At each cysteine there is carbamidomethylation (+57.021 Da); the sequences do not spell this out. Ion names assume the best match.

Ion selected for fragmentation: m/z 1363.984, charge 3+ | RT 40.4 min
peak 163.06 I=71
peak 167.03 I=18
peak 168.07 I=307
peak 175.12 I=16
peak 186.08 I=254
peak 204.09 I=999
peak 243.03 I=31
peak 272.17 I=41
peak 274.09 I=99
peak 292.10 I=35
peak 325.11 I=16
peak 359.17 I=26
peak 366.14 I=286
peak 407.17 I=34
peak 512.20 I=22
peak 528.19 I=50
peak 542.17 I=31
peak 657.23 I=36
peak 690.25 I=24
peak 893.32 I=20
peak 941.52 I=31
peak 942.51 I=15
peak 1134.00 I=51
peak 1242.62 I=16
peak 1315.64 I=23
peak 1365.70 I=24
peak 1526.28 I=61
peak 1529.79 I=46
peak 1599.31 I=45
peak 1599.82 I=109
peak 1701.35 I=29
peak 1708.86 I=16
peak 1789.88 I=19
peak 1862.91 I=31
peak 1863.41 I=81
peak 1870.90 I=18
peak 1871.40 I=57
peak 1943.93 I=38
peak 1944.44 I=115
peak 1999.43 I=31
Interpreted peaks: nothing assigned
Call: no reliable match

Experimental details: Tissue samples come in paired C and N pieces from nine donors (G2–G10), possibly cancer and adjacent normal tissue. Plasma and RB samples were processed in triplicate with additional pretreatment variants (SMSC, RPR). Proteolytic enzyme: trypsin. Note that fragmentation was by HCD.